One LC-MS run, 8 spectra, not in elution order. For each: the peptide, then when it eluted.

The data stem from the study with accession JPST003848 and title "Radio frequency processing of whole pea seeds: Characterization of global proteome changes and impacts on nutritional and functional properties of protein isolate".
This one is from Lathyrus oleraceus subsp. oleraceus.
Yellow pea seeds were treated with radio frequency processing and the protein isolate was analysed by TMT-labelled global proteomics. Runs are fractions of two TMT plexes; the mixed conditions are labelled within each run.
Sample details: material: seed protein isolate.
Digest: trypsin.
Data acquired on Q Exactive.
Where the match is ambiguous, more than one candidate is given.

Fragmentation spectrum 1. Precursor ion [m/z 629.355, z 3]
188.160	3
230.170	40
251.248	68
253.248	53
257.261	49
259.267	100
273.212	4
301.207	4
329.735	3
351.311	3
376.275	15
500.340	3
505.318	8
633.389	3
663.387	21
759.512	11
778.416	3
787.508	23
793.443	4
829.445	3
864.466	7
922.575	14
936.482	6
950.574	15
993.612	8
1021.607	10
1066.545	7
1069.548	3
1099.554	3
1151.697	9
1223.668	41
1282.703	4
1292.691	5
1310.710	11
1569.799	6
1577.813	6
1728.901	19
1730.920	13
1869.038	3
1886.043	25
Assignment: [+229.1629]-AK[+229.1629]EYASDSAEK[+229.1629]
Estimated probability: 99%
Lower-ranked matches: -
Peak labels:
| m/z | ion |
|---|---|
| 230.170 | intact tag |
| 273.212 | a1 |
| 301.207 | b1 |
| 329.735 | b2^2 |
| 376.275 | y1 |
| 505.318 | y2 |
| 663.387 | y4 |
| 759.512 | a3 |
| 778.416 | y5 |
| 787.508 | b3 |
| 922.575 | a4 |
| 936.482 | y7 |
| 950.574 | b4 |
| 993.612 | a5 |
| 1021.607 | b5 |
| 1099.554 | y8 |
| 1223.668 | b7 |
| 1282.703 | a8 |
| 1292.691 | b8-H2O |
| 1310.710 | b8 |
| 1886.043 | prec |
Elution time: 30.8 minutes

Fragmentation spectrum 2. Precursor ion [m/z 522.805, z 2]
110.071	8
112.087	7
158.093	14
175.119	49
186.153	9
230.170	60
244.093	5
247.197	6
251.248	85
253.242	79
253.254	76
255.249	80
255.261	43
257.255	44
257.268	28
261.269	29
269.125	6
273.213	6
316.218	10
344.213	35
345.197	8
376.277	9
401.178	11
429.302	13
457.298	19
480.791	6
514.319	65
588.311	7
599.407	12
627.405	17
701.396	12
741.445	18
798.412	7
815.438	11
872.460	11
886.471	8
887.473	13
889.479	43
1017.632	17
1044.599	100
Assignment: [+229.1629]-NIGINER
Estimated probability: 99%
Lower-ranked matches: -
Peak labels:
| m/z | ion |
|---|---|
| 112.087 | immonium R-NH3 |
| 158.093 | y1-NH3 |
| 175.119 | y1 |
| 230.170 | intact tag |
| 316.218 | a1 |
| 344.213 | b1 |
| 401.178 | y3-NH3 |
| 429.302 | a2 |
| 457.298 | b2 |
| 514.319 | b3 |
| 588.311 | y5 |
| 599.407 | a4 |
| 627.405 | b4 |
| 701.396 | y6 |
| 741.445 | b5 |
| 1044.599 | prec |
Elution time: 30.2 minutes

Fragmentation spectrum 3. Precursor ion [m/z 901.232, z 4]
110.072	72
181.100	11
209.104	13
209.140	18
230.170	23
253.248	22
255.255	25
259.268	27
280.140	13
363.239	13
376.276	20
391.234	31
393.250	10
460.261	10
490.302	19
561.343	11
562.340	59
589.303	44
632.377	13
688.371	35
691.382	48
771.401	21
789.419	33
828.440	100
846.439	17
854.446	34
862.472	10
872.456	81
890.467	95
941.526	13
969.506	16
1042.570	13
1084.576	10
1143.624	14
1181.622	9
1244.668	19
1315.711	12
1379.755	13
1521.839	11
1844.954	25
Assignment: [+229.1629]-TEEVTTPPPVVAAHVPTETTATTTIHEGEK[+229.1629]
Estimated probability: 99%
Lower-ranked matches: -
Peak labels:
| m/z | ion |
|---|---|
| 110.072 | immonium H |
| 209.104 | AH internal |
| 230.170 | intact tag |
| 280.140 | AAH internal |
| 376.276 | y1 |
| 391.234 | PPPV internal |
| 393.250 | PPVV internal |
| 460.261 | b2 |
| 490.302 | PPPVV internal |
| 561.343 | PPPVVA internal |
| 562.340 | y3 |
| 589.303 | b3 |
| 688.371 | b4 |
| 691.382 | y4 |
| 771.401 | b5-H2O |
| 789.419 | b5 |
| 828.440 | y5 |
| 862.472 | a6 |
| 890.467 | b6 |
| 941.526 | y6 |
| 969.506 | b7-H2O |
| 1042.570 | y7 |
| 1084.576 | b8 |
| 1143.624 | y8 |
| 1181.622 | b9 |
| 1244.668 | y9 |
| 1315.711 | y10 |
| 1379.755 | b11 |
| 1521.839 | b13 |
| 1844.954 | y15 |
Elution time: 52.4 minutes

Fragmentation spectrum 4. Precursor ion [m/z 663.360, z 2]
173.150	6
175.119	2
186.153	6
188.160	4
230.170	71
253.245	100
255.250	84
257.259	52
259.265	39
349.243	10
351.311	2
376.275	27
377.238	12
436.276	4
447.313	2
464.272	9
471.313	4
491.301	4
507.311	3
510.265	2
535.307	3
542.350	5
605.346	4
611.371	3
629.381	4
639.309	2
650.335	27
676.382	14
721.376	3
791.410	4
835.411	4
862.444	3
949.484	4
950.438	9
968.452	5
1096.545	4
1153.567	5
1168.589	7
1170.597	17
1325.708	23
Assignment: [+229.1629]-FSADANDK[+229.1629]
Estimated probability: 99%
Lower-ranked matches: -
Peak labels:
| m/z | ion |
|---|---|
| 230.170 | intact tag |
| 349.243 | a1 |
| 376.275 | y1 |
| 377.238 | b1 |
| 436.276 | a2 |
| 464.272 | b2 |
| 491.301 | y2 |
| 507.311 | a3 |
| 535.307 | b3 |
| 605.346 | y3 |
| 650.335 | b4 |
| 676.382 | y4 |
| 721.376 | b5 |
| 791.410 | y5 |
| 835.411 | b6 |
| 862.444 | y6 |
| 949.484 | y7 |
| 950.438 | b7 |
| 1325.708 | prec |
Elution time: 35.9 minutes

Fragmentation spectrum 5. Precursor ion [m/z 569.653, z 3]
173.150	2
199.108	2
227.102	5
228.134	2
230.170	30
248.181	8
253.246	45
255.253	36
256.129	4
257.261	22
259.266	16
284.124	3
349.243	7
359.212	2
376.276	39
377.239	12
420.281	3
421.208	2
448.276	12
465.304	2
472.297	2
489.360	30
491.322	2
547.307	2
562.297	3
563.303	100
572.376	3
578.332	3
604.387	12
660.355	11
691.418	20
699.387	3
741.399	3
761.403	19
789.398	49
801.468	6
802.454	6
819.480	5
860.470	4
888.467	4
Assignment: [+229.1629]-FADPEVQSDLK[+229.1629]
Estimated probability: 99%
Lower-ranked matches: -
Peak labels:
| m/z | ion |
|---|---|
| 199.108 | PE-CO internal |
| 227.102 | PE internal |
| 228.134 | VQ internal |
| 230.170 | intact tag |
| 284.124 | ADP internal |
| 349.243 | a1 |
| 376.276 | y1 |
| 377.239 | b1 |
| 420.281 | a2 |
| 448.276 | b2 |
| 489.360 | y2 |
| 563.303 | b3 |
| 604.387 | y3 |
| 660.355 | b4 |
| 691.418 | y4 |
| 761.403 | a5 |
| 789.398 | b5 |
| 801.468 | y5-H2O |
| 802.454 | y5-NH3 |
| 819.480 | y5 |
| 860.470 | a6 |
| 888.467 | b6 |
Elution time: 53.9 minutes

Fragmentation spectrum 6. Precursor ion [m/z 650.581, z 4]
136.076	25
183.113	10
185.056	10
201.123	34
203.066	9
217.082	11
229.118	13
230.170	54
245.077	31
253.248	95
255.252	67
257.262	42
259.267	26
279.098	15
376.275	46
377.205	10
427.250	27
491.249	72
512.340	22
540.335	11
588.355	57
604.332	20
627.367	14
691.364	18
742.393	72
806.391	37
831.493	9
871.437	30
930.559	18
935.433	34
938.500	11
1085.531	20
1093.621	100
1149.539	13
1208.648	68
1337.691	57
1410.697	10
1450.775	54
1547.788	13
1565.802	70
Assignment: [+229.1629]-M[+15.9949]NLSDEVDLEDYVSRPDK[+229.1629]
Estimated probability: 99%
Lower-ranked matches: -
Peak labels:
| m/z | ion |
|---|---|
| 136.076 | immonium Y |
| 183.113 | LS-H2O internal |
| 185.056 | SD-H2O internal |
| 201.123 | LS internal |
| 203.066 | SD internal |
| 217.082 | DE-CO internal |
| 229.118 | EV internal |
| 230.170 | intact tag |
| 245.077 | DE internal |
| 279.098 | DY internal |
| 376.275 | y1 |
| 377.205 | b1 |
| 427.250 | b2-CH4SO |
| 491.249 | b2 |
| 540.335 | b3-CH4SO |
| 588.355 | y3 |
| 604.332 | b3 |
| 627.367 | b4-CH4SO |
| 691.364 | b4 |
| 742.393 | b5-CH4SO |
| 806.391 | b5 |
| 831.493 | y5 |
| 871.437 | b6-CH4SO |
| 930.559 | y6 |
| 935.433 | b6 |
| 1085.531 | b8-CH4SO |
| 1093.621 | y7 |
| 1149.539 | b8 |
| 1208.648 | y8 |
| 1337.691 | y9 |
| 1450.775 | y10 |
| 1547.788 | y11-H2O |
| 1565.802 | y11 |
Elution time: 59.1 minutes

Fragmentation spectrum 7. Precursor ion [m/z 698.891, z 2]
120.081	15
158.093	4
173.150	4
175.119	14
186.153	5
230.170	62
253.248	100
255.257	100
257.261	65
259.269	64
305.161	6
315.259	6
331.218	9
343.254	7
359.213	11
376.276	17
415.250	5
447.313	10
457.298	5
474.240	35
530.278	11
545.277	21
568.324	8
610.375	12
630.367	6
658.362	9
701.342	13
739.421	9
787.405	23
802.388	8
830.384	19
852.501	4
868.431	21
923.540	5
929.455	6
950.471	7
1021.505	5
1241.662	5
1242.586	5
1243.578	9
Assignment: [+229.1629]-EDAIEYAK[+229.1629]
Estimated probability: 99%
Lower-ranked matches: -
Peak labels:
| m/z | ion |
|---|---|
| 230.170 | intact tag |
| 331.218 | a1 |
| 359.213 | b1 |
| 376.276 | y1 |
| 447.313 | y2 |
| 474.240 | b2 |
| 545.277 | b3 |
| 610.375 | y3 |
| 630.367 | a4 |
| 658.362 | b4 |
| 739.421 | y4 |
| 787.405 | b5 |
| 852.501 | y5 |
| 923.540 | y6 |
| 950.471 | b6 |
| 1021.505 | b7 |
Looks chimeric with: [+229.1629]-GQDGNEVFFR, charge 2, m/z 699.36; its peaks: y1 175.119, b2 415.250, b3 530.278, y4 568.324, b5 701.342, b6 830.384, y7 868.431, b7 929.455
Elution time: 43.2 minutes

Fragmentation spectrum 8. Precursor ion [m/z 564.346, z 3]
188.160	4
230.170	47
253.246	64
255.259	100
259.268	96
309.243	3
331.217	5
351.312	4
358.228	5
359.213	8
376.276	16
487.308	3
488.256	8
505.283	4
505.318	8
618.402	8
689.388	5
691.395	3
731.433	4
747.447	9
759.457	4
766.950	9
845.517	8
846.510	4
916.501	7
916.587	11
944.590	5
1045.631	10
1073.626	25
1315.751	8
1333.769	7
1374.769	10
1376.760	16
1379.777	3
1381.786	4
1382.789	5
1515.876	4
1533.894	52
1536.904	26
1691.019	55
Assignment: [+229.1629]-EEK[+229.1629]VEIEK[+229.1629]
Estimated probability: 99%
Lower-ranked matches: -
Peak labels:
| m/z | ion |
|---|---|
| 230.170 | intact tag |
| 331.217 | a1 |
| 359.213 | b1 |
| 376.276 | y1 |
| 487.308 | y2-H2O |
| 488.256 | b2 |
| 505.318 | y2 |
| 618.402 | y3 |
| 747.447 | y4 |
| 845.517 | b3 |
| 846.510 | y5 |
| 916.587 | a4 |
| 944.590 | b4 |
| 1045.631 | a5 |
| 1073.626 | b5 |
| 1315.751 | b7 |
| 1691.019 | prec |
Elution time: 38.8 minutes